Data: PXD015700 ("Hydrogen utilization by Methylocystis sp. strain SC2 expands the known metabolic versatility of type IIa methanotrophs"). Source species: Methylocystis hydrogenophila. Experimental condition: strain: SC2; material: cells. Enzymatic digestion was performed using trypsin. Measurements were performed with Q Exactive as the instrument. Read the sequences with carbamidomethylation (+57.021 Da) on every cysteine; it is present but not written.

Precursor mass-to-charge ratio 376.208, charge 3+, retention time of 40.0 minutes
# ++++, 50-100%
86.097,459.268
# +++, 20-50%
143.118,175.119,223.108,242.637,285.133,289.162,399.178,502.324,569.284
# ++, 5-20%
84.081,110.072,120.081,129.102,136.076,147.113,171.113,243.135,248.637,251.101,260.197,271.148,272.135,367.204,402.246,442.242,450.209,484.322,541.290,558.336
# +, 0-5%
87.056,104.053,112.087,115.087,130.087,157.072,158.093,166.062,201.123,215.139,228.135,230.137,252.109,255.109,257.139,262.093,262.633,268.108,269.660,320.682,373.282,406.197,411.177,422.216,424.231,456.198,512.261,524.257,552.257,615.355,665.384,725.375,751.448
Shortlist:
1) FHNIGVGINR (99%)
Molecular formula: C50H79N17O13
Theoretical neutral mass: 1125.6043 Da
Intensity explained: 62%
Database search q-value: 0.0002
Order taken from the database: F1-H2
Fragment ions: immonium L/I = 86.097, immonium N = 87.056, immonium H = 110.072, immonium R-NH3 = 112.087, immonium F = 120.081, int(IG-CO) = 143.118, y1-NH3 = 158.093, int(IG) = 171.113, y1 = 175.119, int(NI) = 228.135, y4 2+ = 230.137, int(HN) = 252.109, a2 = 257.139, y2-NH3 = 272.135, b2 = 285.133, y2 = 289.162, b3 = 399.178, y3 = 402.246, int(HNIG) = 422.216, y4-NH3 = 442.242, y4 = 459.268, b4 = 512.261, a5 = 541.290, b5-NH3 = 552.257, y5 = 558.336, b5 = 569.284, y6 = 615.355, b7 = 725.375